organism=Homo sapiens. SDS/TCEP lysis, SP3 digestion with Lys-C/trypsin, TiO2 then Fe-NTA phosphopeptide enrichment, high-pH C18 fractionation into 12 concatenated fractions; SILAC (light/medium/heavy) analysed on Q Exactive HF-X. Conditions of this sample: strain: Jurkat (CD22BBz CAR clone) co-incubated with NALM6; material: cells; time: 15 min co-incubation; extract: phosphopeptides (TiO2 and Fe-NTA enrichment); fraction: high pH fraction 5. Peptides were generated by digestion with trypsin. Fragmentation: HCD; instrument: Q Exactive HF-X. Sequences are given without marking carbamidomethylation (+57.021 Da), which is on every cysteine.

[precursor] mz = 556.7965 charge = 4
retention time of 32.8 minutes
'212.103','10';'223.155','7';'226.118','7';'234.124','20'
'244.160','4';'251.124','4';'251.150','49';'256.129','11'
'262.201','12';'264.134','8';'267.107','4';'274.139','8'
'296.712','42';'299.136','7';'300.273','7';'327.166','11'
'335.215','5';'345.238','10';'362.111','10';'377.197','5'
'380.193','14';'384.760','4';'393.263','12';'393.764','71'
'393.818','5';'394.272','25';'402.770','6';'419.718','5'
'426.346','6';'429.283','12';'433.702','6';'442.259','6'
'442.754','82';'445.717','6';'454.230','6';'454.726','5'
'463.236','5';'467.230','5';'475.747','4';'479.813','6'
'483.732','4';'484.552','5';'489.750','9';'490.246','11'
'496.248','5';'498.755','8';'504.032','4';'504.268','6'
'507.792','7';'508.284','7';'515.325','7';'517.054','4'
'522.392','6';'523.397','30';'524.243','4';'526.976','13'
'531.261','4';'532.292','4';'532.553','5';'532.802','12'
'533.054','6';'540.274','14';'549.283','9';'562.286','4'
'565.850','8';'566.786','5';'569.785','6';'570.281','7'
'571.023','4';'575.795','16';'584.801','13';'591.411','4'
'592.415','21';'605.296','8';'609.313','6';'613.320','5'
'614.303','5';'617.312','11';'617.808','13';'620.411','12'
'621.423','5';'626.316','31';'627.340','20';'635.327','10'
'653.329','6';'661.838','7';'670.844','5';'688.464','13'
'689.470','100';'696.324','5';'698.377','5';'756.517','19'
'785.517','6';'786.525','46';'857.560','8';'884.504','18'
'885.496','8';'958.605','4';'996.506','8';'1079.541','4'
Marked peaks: 426.346 y3 +LK[Label:2H(4)]R[Label:13C(6)], 523.397 y4 +P, 262.201 y4++, 884.504 y7 +PPS[Phospho], 442.754 y7++, 251.150 b2 +IH, 380.193 b3 +E, 627.340 b5 +K[Label:2H(4)]D, 419.718 b7++ +PN, 463.236 b8++ +S, 996.506 b9 +A, 498.755 b9++, 549.283 b10++ +T, 584.801 b11++ +A, 635.327 b12++ +T, 670.844 b13++ +A, 592.415 y5-H3PO4, 296.712 y5-H3PO4++, 689.470 y6-H3PO4, 345.238 y6-H3PO4++, 786.525 y7-H3PO4, 393.764 y7-H3PO4++, 857.560 y8-H3PO4, 429.283 y8-H3PO4++, 958.605 y9-H3PO4, 479.813 y9-H3PO4++, 515.325 y10-H3PO4++, 565.850 y11-H3PO4++, 454.230 b8-H2O++, 454.726 b8-NH3++, 489.750 b9-H2O++, 490.246 b9-NH3++, 1079.541 b10-H2O, 540.274 b10-H2O++, 575.795 b11-H2O++, 626.316 b12-H2O++, 661.838 b13-H2O++, 223.155 a2, 212.103 internal-PN, 256.129 internal-TAT-H2O, 267.107 internal-HE, 274.139 internal-TAT, 299.136 internal-PNS, 362.111 internal-PPS[Phospho], 377.197 internal-EK[Label:2H(4)]D
ID: IHEK[Label:2H(4)]DPNSATATAPPS[Phospho]PLK[Label:2H(4)]R[Label:13C(6)]
Confidence: 99%
Mods: a SILAC label on K4, phosphorylation on S16, a SILAC label on K19 and a heavy SILAC label on R20
Molecular formula: C86[13C]6H145[2H]8N28O33P
Error: -1.2 ppm
Intensity explained: 67%
Backbone bonds with an ion: 12 of 19
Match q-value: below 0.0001
Source protein: Ras-responsive element-binding protein 1 (RREB1, Q92766)
Position in protein: 146-165
Protein's organism: Homo sapiens
Measured neutral mass: 2223.157 Da
Stretches of unproven order: I1-H2, K4-D5, P6-N7, P14-S16, L18-R20